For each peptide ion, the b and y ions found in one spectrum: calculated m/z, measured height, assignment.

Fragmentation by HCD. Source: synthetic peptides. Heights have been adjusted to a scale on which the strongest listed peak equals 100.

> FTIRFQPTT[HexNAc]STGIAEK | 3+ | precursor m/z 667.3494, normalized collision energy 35
147.113[61] y1+
249.123[13] b2+
259.153[3] y5++
276.155[44] y2+
347.193[92] y3+
397.221[4] b6++
460.277[15] y4+
496.272[9] b8++
517.298[32] y5+
518.309[28] b4+
618.346[26] y6+
665.377[11] b5+
705.378[26] y7+
793.436[100] b6+
890.488[29] b7+
991.536[18] b8+

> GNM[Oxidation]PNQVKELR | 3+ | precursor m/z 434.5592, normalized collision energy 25
172.072[12] b2+
175.119[2] y1+
273.174[2] y4++
288.203[7] y2+
319.107[7] b3+
322.708[1] y5++
386.737[1] y6++
417.246[5] y3+
443.759[8] y7++
492.285[100] y8++
545.341[5] y4+
565.803[32] y9++
644.409[3] y5+
772.468[2] y6+
886.510[1] y7+

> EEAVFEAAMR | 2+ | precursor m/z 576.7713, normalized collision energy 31
175.119[13] y1+
259.092[14] b2+
306.159[2] y2+
330.130[17] b3+
362.676[2] y6++
377.197[7] y3+
429.198[4] b4+
448.234[24] y4+
577.276[39] y5+
724.345[100] y6+
823.413[24] y7+
894.450[30] y8+

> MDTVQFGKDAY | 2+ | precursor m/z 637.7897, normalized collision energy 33
182.081[93] y1+
247.075[100] b2+
253.118[10] y2+
348.122[87] b3+
368.145[3] y3+
447.191[10] b4+
496.240[24] y4+
511.734[6] b9++
547.253[5] b10++
553.262[61] y5+
575.249[13] b5+
700.330[64] y6+
722.318[6] b6+
828.389[32] y7+
927.457[17] y8+
1022.461[13] b9+
1028.505[12] y9+
1093.498[10] b10+
1143.532[11] y10+

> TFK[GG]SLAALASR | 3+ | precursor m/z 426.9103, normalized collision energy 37
175.119[47] y1+
223.640[4] y4++
249.123[8] b2+
262.151[23] y2+
294.677[3] y6++
333.188[100] y3+
446.272[69] y4+
491.261[8] b3+
517.309[69] y5+
578.293[3] b4+
588.346[41] y6+
589.338[10] y10++
691.377[3] b5+
701.430[8] y7+
788.462[13] y8+
833.452[3] b7+

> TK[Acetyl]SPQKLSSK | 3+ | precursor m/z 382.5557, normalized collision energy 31
147.113[71] y1+
234.145[28] y2+
272.160[41] b2+
321.177[64] y3+
359.193[54] b3+
394.237[100] y7++
434.261[68] y4+
437.753[64] y8++
522.806[12] y9++
562.356[52] y5+
690.414[25] y6+
787.467[46] y7+

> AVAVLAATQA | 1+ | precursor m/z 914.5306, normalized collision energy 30
171.113[22] b2+
218.114[23] y2+
242.150[100] b3+
319.161[20] y3+
341.218[100] b4+
390.198[6] y4+
454.302[54] b5+
461.235[7] y5+
525.340[77] b6+
596.377[30] b7+
697.424[9] b8+

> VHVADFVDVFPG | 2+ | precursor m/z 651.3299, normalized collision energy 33
173.092[100] y2+
237.135[9] b2+
320.160[10] y3+
336.203[10] b3+
384.706[2] b7++
407.240[4] b4+
442.219[3] b8++
522.267[7] b5+
669.336[15] b6+
768.404[9] b7+
883.431[38] b8+
982.499[22] b9+
1129.568[9] b10+

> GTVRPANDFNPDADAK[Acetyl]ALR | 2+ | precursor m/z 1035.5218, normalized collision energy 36
175.119[38] y1+
258.145[2] b3+
288.203[3] y2+
359.240[4] y3+
414.246[35] b4+
529.346[4] y4+
600.383[100] y5+
696.379[4] b7+
786.447[56] y7+
811.406[63] b8+
828.902[3] y15++
901.474[3] y8+
998.527[33] y9+
1072.517[26] b10+
1112.569[4] y10+
1259.638[35] y11+
1284.597[37] b12+
1374.665[3] y12+
1470.661[36] b14+
1541.698[5] b15+
1559.745[5] y14+
1656.798[22] y15+

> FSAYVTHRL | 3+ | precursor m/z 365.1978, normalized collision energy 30
132.102[2] y1+
213.135[6] y3++
235.108[20] b2+
263.658[10] y4++
288.203[11] y2+
306.145[2] b3+
313.193[10] y5++
394.724[17] y6++
425.262[33] y3+
430.243[6] y7++
473.759[5] y8++
526.310[100] y4+
625.378[65] y5+
788.441[29] y6+
859.478[2] y7+